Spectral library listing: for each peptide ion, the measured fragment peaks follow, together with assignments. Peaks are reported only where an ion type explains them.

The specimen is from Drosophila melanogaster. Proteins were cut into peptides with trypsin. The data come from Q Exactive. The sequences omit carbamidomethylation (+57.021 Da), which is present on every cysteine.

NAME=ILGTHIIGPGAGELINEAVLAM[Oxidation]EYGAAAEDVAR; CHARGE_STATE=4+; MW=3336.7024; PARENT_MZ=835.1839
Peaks
110.072 0.080 <immonium H>
136.076 0.250 <immonium Y>
175.119 0.081 <y(1)>
187.072 0.056 <internal GE>
199.180 0.089 <a(2)>
219.080 0.066 <internal AM[Oxidation]>
244.094 0.100 <internal NE>
277.085 0.076 <internal M[Oxidation]E>
300.156 0.041 <internal GEL>
315.129 0.098 <internal NEA>
345.223 0.145 <y(3)>
414.198 0.058 <internal NEAV>
460.252 0.137 <y(4)>
589.293 0.196 <y(5)>
635.385 0.091 <b(6)>
660.331 0.498 <y(6)>
731.368 0.454 <y(7)>
748.477 0.172 <b(7)>
802.403 0.184 <y(8)>
859.427 1.000 <y(9)>
878.974 0.100 <b(18)(2+)>
1022.479 0.307 <y(10)>
1030.599 0.042 <b(11)>
1087.612 0.097 <b(12)>
1151.518 0.161 <y(11)>
1216.663 0.749 <b(13)>
1329.749 0.370 <b(14)>
1442.840 0.037 <b(15)>
1667.910 0.781 <b(17)-18>
1685.898 0.268 <b(17)>
1856.010 0.155 <b(19)>
//
Est. probability: 0.99

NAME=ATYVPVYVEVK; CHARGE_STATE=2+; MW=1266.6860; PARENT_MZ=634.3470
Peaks
129.102 0.049 <y(1)-18>
136.076 1.000 <immonium Y>
147.112 0.040 <y(1)>
246.180 0.042 <y(2)>
318.145 0.393 <b(3)-18>
336.155 0.078 <b(3)>
360.191 0.105 <internal YVP>
392.182 0.042 <internal YVE>
459.260 0.053 <internal YVPV>
588.303 0.143 <internal PVYVE>
637.357 0.081 <y(5)>
833.472 0.740 <y(7)>
932.544 0.059 <y(8)>
//
Est. probability: 0.99

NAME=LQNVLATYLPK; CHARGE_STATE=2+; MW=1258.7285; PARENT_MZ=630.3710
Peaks
130.087 0.247 <y(1)-17>
147.113 0.583 <y(1)>
225.123 0.555 <b(2)-17>
242.149 1.000 <b(2)>
244.166 0.957 <y(2)>
356.193 0.570 <b(3)>
692.395 0.503 <y(6)>
805.484 0.994 <y(7)>
1018.596 0.938 <y(9)>
//
Est. probability: 0.99

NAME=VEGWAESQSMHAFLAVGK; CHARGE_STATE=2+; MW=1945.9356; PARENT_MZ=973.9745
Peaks
129.102 0.075 <y(1)-18>
147.113 0.046 <y(1)>
159.092 0.130 <immonium W>
186.124 0.040 <y(2)-18>
201.123 0.063 <a(2)>
204.134 0.230 <y(2)>
216.114 0.033 <internal GW-28>
229.118 0.103 <b(2)>
244.108 0.061 <internal GW>
286.140 0.086 <b(3)>
303.201 0.111 <y(3)>
315.143 0.037 <internal GWA>
373.151 0.039 <internal EGW>
374.238 0.134 <y(4)>
472.219 0.067 <b(4)>
487.323 0.084 <y(5)>
543.254 0.050 <b(5)>
634.391 0.061 <y(6)>
672.294 0.042 <b(6)>
705.424 0.055 <y(7)>
738.368 0.084 <y(14)(2+)>
842.482 0.056 <y(8)>
1060.556 0.139 <y(10)>
1188.612 0.028 <y(11)>
1275.652 0.167 <y(12)>
1386.669 0.029 <y(13)-18>
1404.681 0.106 <y(13)>
1460.606 0.059 <b(13)>
1475.748 0.114 <y(14)>
1573.679 0.029 <b(14)>
1644.720 0.055 <b(15)>
1661.809 0.046 <y(15)>
1718.835 0.274 <y(16)>
1743.796 0.070 <b(16)>
1946.938 1.000 <precursor>
//
Est. probability: 0.99